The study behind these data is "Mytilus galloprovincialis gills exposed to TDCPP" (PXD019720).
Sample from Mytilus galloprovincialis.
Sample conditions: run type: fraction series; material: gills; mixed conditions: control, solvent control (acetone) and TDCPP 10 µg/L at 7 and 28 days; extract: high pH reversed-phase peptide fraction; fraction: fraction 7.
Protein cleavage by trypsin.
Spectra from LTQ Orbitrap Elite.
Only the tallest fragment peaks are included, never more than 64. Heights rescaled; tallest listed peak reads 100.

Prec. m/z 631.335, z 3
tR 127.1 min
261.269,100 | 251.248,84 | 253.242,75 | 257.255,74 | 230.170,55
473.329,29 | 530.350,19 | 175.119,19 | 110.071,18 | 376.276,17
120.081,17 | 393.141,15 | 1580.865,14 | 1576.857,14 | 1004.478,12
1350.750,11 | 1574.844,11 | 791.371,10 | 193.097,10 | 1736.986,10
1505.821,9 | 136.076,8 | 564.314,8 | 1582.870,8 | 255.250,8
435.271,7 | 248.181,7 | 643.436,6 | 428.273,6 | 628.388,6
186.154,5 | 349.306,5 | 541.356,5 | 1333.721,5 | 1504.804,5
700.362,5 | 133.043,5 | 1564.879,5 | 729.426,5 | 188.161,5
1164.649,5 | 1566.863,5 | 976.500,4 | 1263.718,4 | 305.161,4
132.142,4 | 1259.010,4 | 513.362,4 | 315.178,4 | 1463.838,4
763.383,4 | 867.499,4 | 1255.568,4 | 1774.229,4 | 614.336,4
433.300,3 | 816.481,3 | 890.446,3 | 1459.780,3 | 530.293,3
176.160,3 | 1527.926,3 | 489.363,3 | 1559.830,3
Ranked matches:
- (+229.16)-WGGTC(+57.02)VNVGC(+57.02)VPK(+229.16) [90%]
Share of listed intensity explained: 16%
Bonds covered: 6 of 12
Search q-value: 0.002
Taxon: Mytilus galloprovincialis
Precursor neutral mass: 1890.983 Da
Stretches of unproven order: W1-G3, T4-C5, V8-V11
Ions assigned: 376.276 y1; 473.329 y2; 530.293 b3; 791.371 b5; 890.446 b6; 1004.478 b7; 133.043 immonium C(cam); 230.170 intact tag
Probable co-eluting peptide: (+229.16)-PTISVNK(+229.16)EELFR (3+), giving 175.119 y1; 428.273 b2; 435.271 y3; 541.356 b3; 564.314 y4; 628.388 b4; 1350.750 y9; 1463.838 y10